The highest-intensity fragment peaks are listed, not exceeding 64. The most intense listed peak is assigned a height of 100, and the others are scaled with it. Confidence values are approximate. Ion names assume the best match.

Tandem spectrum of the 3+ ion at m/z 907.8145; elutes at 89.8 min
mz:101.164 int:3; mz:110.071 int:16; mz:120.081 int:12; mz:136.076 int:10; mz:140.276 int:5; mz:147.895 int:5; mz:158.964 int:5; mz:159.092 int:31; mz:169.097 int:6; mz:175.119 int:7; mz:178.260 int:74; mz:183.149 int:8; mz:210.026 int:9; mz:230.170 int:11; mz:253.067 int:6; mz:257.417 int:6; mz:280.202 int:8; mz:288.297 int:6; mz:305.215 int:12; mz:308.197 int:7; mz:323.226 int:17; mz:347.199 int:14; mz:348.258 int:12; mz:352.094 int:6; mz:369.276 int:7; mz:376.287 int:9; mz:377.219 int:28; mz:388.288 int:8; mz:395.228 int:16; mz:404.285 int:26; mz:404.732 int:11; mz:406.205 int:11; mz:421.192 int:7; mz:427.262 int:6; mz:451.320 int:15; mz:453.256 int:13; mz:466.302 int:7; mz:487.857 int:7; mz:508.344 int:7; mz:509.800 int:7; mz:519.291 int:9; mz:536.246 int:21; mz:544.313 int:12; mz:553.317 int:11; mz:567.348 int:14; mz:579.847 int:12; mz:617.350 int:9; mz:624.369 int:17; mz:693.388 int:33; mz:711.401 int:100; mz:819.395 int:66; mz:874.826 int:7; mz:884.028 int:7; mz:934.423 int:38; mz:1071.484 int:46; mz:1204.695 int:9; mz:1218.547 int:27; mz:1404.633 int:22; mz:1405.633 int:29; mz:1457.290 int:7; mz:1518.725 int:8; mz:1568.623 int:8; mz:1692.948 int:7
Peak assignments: b(4) (711.40) | y(8) (819.40) | y(10) (1071.48) | y(9) (934.42) | b(4)-H2O (693.39) | imm. W (159.09) | y(12) 13C (1405.63) | y(11) (1218.55) | b(1) (404.29) | y(12) (1404.63) | y(10)++ (536.25) | b(3) (624.37) | SPPI internal (395.23) | imm. H (110.07) | b(2) (567.35) | imm. F (120.08) | intact tag (305.22) | y(4) (406.21) | imm. Y (136.08) | b(9) (1204.70) | y(5) (519.29) | a(1) (376.29) | y(1) (175.12) | PPI internal (308.20)
Hits:
1. [+304.2071]-VYGSPPISVLWFHDGNEISSGR (highly likely)
PTMs: a TMTpro tag on the N-terminus
Molecular formula: C118[13C]7H186N30[15N]2O36
Theoretical neutral mass: 2720.3883 Da
Error: +12.3 ppm
Intensity explained: 59%
Organism: Mus musculus
Order taken from the database: P5-V9, G15-E17, S19-G21

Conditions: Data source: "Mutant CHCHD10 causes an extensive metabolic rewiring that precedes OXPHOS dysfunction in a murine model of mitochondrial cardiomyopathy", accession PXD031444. Sampled organism(s): Mus musculus. Experimental condition: material: heart. Protein digestion was performed with trypsin. Spectra were acquired by HCD fragmentation; the instrument was Orbitrap Fusion Lumos.